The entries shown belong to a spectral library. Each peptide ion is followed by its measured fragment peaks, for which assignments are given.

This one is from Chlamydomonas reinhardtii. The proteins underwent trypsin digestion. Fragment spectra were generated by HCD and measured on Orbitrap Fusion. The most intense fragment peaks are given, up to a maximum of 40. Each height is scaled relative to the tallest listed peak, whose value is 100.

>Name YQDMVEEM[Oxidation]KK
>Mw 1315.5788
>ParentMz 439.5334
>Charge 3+
           m/z    intensity %          label
       119.049              6
       129.102             11        y_1-H2O
       136.076            100     immonium Y
       147.044             11
       147.113              5            y_1
       171.076              9
       173.480              9
       173.485              4
       181.097             16
       212.139              5
       219.080             18      int DM-CO
       244.093              5         int QD
       247.075              8         int DM
       275.207              7            y_2
       292.129              7            b_2
       358.106              6
       358.245              4      y_3-CH4SO
       388.117              4
       390.201              5          y_6++
       407.156             24            b_3
       422.242              6            y_3
       455.722              4          y_7++
       469.277              4
       481.236              4    y_8-CH4SO++
       487.287              5      y_4-CH4SO
       513.235             12          y_8++
       533.274              5        y_4-H2O
       536.260              6
       536.752              8
       538.196              3            b_4
       551.285             11            y_4
       568.259             10      y_9-H2O++
       568.751             20      y_9-NH3++
       577.265              4          y_9++
       598.319              7
       616.329             15      y_5-CH4SO
       662.318              8        y_5-H2O
       680.328             23            y_5
       715.398              8      y_6-CH4SO
       779.396             14            y_6
Match confidence: 99%